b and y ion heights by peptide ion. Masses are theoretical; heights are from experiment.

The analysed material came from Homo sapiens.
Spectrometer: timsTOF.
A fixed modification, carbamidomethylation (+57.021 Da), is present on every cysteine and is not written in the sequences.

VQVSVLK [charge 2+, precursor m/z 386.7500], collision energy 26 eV
> 228.134   33 [b2]
> 260.197   52 [y2]
> 327.203   36 [b3]
> 359.265   24 [y3]
> 414.235   52 [b4]
> 446.297   49 [y4]
> 545.366   100 [y5]
> 673.424   80 [y6]

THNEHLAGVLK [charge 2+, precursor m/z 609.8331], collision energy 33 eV
> 239.114   33 [b2]
> 260.197   31 [y2]
> 353.157   53 [b3]
> 416.287   44 [y4]
> 482.199   52 [b4]
> 487.324   33 [y5]
> 600.408   32 [y6]
> 619.258   62 [b5]
> 732.342   30 [b6]
> 737.467   66 [y7]
> 803.379   39 [b7]
> 860.401   51 [b8]
> 866.509   42 [y8]
> 959.469   30 [b9]
> 980.552   100 [y9]
> 1072.553   72 [b10]

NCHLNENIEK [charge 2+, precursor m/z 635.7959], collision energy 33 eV
> 275.081   59 [b2]
> 276.155   32 [y2]
> 389.239   30 [y3]
> 412.140   35 [b3]
> 503.282   32 [y4]
> 525.224   22 [b4]
> 632.325   32 [y5]
> 639.267   12 [b5]
> 746.368   20 [y6]
> 768.309   43 [b6]
> 859.452   100 [y7]
> 882.352   38 [b7]
> 995.436   26 [b8]
> 996.511   50 [y8]
> 1124.479   17 [b9]